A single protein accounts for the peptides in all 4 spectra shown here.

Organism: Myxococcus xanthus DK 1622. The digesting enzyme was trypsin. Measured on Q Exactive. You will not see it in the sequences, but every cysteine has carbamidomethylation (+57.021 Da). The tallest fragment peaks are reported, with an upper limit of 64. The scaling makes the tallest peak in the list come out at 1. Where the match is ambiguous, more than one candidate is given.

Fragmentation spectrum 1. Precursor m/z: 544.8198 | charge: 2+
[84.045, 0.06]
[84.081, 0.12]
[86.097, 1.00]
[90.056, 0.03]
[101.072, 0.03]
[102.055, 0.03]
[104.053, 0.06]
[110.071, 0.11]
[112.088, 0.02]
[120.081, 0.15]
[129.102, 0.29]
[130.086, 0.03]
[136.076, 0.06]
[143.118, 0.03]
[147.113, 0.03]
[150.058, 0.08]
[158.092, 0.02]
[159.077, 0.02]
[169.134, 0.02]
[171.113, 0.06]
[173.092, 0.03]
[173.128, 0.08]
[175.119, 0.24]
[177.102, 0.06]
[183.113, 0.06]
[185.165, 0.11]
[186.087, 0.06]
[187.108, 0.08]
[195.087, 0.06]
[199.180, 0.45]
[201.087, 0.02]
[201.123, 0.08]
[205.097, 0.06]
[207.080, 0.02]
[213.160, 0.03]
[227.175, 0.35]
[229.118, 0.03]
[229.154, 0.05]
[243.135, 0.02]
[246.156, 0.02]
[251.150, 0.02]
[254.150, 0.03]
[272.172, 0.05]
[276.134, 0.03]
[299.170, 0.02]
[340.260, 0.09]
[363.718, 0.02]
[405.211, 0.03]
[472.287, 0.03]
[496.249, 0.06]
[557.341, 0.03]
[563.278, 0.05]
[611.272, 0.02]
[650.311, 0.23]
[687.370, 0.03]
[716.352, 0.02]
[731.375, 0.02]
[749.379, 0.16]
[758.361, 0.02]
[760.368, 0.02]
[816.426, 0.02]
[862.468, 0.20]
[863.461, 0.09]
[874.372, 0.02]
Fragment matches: y1 147.113; y5 405.211; y7 563.278; y8 650.311; y9 749.379; y10 862.468; b2 227.175; b3 340.260; y1-H2O 129.102; y1-NH3 130.086; y2-NH3 187.108; y9-H2O 731.375; a2 199.180; int(GT) 159.077; int(LV-CO) 185.165; int(LV) 213.160; immonium K-NH3 84.081; immonium L/I 86.097
Proposed sequence: IILVSGTGGSGK (0.99)

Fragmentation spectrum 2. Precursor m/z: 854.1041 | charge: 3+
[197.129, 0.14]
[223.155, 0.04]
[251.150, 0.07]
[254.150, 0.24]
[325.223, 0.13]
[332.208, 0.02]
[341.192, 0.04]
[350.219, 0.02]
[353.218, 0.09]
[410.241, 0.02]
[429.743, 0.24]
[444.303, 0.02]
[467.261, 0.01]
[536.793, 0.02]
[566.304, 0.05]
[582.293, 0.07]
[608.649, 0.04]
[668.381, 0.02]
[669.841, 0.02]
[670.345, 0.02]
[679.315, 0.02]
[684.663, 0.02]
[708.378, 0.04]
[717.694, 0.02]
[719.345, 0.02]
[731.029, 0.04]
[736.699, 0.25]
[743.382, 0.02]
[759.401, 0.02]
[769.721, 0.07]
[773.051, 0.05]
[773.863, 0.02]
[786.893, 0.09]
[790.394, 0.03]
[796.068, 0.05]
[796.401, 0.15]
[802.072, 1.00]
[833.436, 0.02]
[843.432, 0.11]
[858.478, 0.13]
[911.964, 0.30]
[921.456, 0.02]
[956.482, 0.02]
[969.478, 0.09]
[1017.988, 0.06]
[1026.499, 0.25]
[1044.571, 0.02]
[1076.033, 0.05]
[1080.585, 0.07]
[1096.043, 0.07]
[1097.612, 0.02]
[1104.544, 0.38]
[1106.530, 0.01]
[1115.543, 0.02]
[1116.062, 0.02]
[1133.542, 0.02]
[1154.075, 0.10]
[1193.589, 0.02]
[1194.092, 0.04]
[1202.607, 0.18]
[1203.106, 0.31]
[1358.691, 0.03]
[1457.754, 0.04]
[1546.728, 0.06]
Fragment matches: y3 444.303; y7 858.478; y7++ 429.743; y9++ 536.793; y11++ 669.841; y12++ 743.382; y13++ 786.893; y14++ 843.432; y15++ 911.964; y16++ 969.478; y17++ 1026.499; y18++ 1076.033; y19++ 1104.544; y20++ 1154.075; y20+++ 769.721; y21++ 1202.607; y21+++ 802.072; b3 254.150; b4 353.218; b5 410.241; b21++ 1115.543; b22++ 1193.589; y8-NH3 956.482; y17-NH3++ 1017.988; y21-NH3++ 1194.092; b21-H2O++ 1106.530; a4 325.223; int(VP) 197.129; int(PVGVN) 467.261; int(PVGVND) 582.293; y11++ iso1 670.345; y21++ iso1 1203.106
Proposed sequence: GVPVGVNDHLSFHEVDVGEELRR (0.99)
Probably co-isolated: HLVFMPTVDHVGISR, charge 2, m/z 854.45; its peaks: b2 251.150; b3 350.219; y6 668.381; y10 1080.585; y12 1358.691; y13 1457.754

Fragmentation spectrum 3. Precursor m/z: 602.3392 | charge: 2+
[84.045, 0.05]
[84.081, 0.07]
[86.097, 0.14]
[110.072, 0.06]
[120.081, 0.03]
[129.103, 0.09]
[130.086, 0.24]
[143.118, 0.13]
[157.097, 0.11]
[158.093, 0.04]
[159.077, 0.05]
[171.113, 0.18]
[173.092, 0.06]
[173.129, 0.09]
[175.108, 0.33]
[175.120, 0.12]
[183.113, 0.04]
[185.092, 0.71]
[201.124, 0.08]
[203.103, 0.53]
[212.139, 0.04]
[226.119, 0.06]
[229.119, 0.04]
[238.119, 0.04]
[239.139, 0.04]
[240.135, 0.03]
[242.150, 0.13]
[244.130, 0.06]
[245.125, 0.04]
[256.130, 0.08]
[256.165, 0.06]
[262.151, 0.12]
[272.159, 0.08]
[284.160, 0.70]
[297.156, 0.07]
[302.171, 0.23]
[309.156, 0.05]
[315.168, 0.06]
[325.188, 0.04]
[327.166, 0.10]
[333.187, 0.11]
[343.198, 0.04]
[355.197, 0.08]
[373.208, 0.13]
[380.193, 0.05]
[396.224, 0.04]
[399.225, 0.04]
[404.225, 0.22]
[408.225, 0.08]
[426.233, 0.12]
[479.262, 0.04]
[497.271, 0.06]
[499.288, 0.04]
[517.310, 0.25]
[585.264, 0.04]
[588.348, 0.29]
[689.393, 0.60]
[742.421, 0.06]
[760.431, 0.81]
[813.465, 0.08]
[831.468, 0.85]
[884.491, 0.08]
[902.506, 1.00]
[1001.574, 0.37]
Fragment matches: y1 175.120; y2 262.151; y3 333.187; y4 404.225; y5 517.310; y6 588.348; y7 689.393; y8 760.431; y9 831.468; y10 902.506; y11 1001.574; b2 203.103; b3 302.171; b4 373.208; y1-NH3 158.093; y2-NH3 245.125; y8-H2O 742.421; y9-H2O 813.465; y10-H2O 884.491; b2-H2O 185.092; b3-H2O 284.160; b4-H2O 355.197; b5-H2O 426.233; b6-H2O 497.271; a2 175.108; int(VA-CO) 143.118; int(AS) 159.077; int(VA) 171.113; int(AT) 173.092; int(TV-CO) 173.129; int(TV-H2O) 183.113; int(TV) 201.124; int(AAT-H2O) 226.119; int(VAA) 242.150; int(AAT) 244.130; int(ALA) 256.165; int(TVA) 272.159; int(AAAT) 315.168; int(TVAA) 343.198; immonium L/I 86.097
Proposed sequence: TTVAAATALAASR (0.99)

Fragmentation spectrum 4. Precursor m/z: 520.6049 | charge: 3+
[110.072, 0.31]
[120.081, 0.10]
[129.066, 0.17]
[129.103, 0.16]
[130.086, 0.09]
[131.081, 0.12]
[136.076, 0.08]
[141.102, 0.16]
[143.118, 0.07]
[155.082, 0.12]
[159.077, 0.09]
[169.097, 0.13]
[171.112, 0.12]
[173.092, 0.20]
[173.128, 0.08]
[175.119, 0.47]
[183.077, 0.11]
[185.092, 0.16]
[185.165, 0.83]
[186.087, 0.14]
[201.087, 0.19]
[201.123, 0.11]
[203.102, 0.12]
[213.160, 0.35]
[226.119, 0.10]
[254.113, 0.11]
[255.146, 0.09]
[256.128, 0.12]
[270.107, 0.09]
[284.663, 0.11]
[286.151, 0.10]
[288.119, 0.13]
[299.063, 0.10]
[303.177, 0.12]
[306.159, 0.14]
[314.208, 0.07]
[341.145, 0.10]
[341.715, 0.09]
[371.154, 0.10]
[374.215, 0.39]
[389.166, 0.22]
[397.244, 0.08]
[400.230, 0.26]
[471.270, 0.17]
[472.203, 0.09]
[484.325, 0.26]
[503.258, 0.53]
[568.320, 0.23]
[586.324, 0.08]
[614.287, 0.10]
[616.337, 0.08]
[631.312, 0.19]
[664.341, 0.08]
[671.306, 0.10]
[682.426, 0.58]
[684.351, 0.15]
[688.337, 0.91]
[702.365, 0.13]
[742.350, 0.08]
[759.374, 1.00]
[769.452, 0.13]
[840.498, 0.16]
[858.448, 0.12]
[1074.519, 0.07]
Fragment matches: y1 175.119; y2 303.177; y3 374.215; y4 503.258; y5 631.312; y6 688.337; y7 759.374; y8 858.448; y10 1074.519; b2 213.160; b3 314.208; b7 702.365; y2-NH3 286.151; y5-NH3 614.287; y6-NH3 671.306; y7-NH3 742.350; b4-H2O 397.244; b7-H2O 684.351; a2 185.165; int(AG) 129.066; int(VA-CO) 143.118; int(TA-H2O) 155.082; int(VA) 171.112; int(TA) 173.092; int(VT-CO) 173.128; int(EA-H2O) 183.077; int(TT-H2O) 185.092; int(GQ) 186.087; int(EA) 201.087; int(VT) 201.123; int(TT) 203.102; int(TAD-H2O) 270.107; int(TAD) 288.119; int(TTAD) 389.166
Proposed sequence: LVTTADTVAGQEAQR (0.99)

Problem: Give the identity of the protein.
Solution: arsenite-transporting ATPase (MXAN_4294, Q1D4F4).

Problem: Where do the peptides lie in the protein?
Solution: IILVSGTGGSGK (4-15), TTVAAATALAASR (16-28), GVPVGVNDHLSFHEVDVGEELRR (60-82), LVTTADTVAGQEAQR (208-222).

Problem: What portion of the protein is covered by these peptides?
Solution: Covered: 63 of 387 residues = 16%.